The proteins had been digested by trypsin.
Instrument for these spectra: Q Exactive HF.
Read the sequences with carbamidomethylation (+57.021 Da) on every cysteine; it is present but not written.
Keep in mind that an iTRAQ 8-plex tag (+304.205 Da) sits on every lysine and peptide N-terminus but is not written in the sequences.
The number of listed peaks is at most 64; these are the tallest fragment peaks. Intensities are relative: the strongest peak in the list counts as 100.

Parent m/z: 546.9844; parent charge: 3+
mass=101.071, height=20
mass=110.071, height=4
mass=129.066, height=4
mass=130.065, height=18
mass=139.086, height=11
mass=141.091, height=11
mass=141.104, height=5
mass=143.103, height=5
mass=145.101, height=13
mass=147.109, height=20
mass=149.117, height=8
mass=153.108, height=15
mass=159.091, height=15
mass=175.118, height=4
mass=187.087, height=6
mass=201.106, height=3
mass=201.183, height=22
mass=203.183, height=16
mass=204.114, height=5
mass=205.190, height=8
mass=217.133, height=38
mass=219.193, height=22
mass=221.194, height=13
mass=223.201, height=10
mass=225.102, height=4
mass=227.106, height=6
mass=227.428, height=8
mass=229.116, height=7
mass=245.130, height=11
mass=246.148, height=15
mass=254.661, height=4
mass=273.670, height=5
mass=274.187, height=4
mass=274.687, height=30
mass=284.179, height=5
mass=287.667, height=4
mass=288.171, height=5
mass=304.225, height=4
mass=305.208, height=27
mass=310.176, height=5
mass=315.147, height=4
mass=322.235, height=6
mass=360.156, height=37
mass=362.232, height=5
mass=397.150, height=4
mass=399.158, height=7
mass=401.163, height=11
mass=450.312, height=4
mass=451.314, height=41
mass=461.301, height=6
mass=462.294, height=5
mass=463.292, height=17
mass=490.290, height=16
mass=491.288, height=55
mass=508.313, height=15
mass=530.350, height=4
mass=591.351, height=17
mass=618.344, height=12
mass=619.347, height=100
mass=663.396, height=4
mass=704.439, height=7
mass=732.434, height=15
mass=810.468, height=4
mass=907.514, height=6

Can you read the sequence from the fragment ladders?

With a charge of 3+, the precursor at m/z 546.9844 amounts to 1637.931 Da as a neutral molecule.

y series, read from the C-terminus, starting from water plus a proton (19.018):
y1 451.314: +432.296 = K(+304.21)
y3 663.396: +212.082 = a gap that could be D + P
y4 810.468: +147.072 = F
y5 907.514: +97.046 = P
Remaining mass between the last y ion and MH+: 731.42 = a gap, left open

Series: b; read from: N-terminus; start: a proton (1.007):
b1 491.288: +490.281 = W with the terminal +304.21
b2 619.347: +128.059 = Q
b3 732.434: +113.087 = L/I

Result: WQLPF<gap 212.082>K, incomplete where a mass is shown. L = Leu or Ile.

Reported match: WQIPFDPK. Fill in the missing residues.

212.082 Da is DP, whose residues add up to 212.080.
The whole peptide comes to 1637.939 Da, against 1637.931 measured.

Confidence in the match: secure
Fragment assignments:
101.071,imm(Q)
159.091,imm(W)
274.687,y_2++
305.208,tag ion
360.156,int. PFD
451.314,y_1+
463.292,a_1+
491.288,b_1+
591.351,a_2+
619.347,b_2+
663.396,y_3+
704.439,a_3+
732.434,b_3+
810.468,y_4+
907.514,y_5+